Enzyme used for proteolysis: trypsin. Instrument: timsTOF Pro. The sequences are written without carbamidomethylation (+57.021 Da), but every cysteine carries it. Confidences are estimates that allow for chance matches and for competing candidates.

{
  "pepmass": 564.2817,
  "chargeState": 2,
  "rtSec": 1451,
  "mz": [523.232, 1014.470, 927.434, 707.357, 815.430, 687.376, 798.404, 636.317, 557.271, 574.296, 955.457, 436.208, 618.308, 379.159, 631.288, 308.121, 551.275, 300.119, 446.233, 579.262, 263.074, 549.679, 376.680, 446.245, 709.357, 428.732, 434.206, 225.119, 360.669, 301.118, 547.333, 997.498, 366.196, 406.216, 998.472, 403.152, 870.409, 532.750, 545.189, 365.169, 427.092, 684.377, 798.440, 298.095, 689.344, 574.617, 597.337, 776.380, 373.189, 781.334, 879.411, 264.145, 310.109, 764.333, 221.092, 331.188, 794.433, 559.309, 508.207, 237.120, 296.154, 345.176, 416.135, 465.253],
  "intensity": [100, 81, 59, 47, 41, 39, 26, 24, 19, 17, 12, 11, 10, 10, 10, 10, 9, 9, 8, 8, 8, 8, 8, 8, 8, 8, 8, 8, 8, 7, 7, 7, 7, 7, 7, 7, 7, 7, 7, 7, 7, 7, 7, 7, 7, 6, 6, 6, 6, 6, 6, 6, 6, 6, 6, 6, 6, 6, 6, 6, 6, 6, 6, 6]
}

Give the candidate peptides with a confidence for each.
* ISGYALSDSSK - high

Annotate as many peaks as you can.
221.092 is GY internal, 308.121 is SGY internal, 345.176 is y7-H2O^2+, 379.159 is SGYA internal, 436.208 is y4, 523.232 is y5, 618.308 is y6-H2O, 636.317 is y6, 689.344 is y7-H2O, 707.357 is y7, 870.409 is y8, 927.434 is y9, 1014.470 is y10

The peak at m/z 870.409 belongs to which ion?
Ion: y8. m/z: 870.409. Corresponds to the last 8 residues (YALSDSSK), charge 1+.

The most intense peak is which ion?
For m/z 523.232, the assignment is y5: the last 5 residues (SDSSK), charge 1+.

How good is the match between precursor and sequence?
The computed m/z is 564.2826; the error is therefore -1.6 ppm.